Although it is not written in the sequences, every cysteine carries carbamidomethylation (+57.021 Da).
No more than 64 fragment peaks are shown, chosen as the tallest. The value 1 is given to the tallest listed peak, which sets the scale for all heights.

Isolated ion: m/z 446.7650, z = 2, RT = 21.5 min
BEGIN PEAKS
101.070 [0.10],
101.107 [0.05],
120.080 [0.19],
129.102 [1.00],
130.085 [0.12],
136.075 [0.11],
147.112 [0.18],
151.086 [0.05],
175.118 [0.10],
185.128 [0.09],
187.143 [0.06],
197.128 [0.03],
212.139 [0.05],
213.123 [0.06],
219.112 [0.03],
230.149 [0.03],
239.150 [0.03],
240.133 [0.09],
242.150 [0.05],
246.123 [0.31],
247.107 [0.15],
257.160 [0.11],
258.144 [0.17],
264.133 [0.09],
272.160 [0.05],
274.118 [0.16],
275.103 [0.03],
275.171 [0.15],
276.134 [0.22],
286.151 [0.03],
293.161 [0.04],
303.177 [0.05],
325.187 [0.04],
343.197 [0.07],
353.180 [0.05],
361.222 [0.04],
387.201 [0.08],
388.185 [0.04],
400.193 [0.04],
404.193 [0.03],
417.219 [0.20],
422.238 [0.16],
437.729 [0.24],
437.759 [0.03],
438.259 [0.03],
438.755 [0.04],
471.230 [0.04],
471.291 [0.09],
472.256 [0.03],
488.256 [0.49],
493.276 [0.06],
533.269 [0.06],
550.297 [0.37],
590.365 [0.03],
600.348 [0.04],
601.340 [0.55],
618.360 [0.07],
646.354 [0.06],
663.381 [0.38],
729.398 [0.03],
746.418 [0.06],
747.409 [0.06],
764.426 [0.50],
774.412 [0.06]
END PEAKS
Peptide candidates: {"KTIGAFQK": "firm"}
Chemical formula: C41H69N11O11 | Precursor error: -2.6 ppm | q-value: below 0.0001 | Species: Flavobacterium johnsoniae | Observed mass: 891.515 Da
Peak identities: 129.102 = y1-H2O; 764.426 = y7; 663.381 = y6; 550.297 = y5; 276.134 = FQ internal; 120.080 = imm. F; 147.112 = y1; 258.144 = y2-NH3; 422.238 = y3; 275.171 = y2; 130.085 = y1-NH3; 257.160 = y2-H2O; 101.070 = imm. Q; 471.291 = b5; 618.360 = b6; 343.197 = TIGA internal; 746.418 = b7; 533.269 = y5-NH3; 493.276 = y4; 213.123 = b2-NH3; 646.354 = y6-NH3; 747.409 = y7-NH3; 101.107 = a1; 242.150 = IGA internal; 272.160 = TIG internal; 212.139 = b2-H2O; 600.348 = b6-H2O; 438.259 = precursor-H2O++ isotope; 230.149 = b2; 437.759 = precursor-H2O++; 404.193 = GAFQ internal; 590.365 = a6; 729.398 = b7-NH3; 219.112 = AF internal

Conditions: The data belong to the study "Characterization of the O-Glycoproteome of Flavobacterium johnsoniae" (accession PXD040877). The sample analysed here came from Flavobacterium johnsoniae UW101. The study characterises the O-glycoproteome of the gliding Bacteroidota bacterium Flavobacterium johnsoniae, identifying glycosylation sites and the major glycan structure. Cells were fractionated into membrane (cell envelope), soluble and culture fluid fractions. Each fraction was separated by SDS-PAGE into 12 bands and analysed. Proteins were cut into peptides with trypsin. For these measurements the instrument was Orbitrap Fusion Lumos.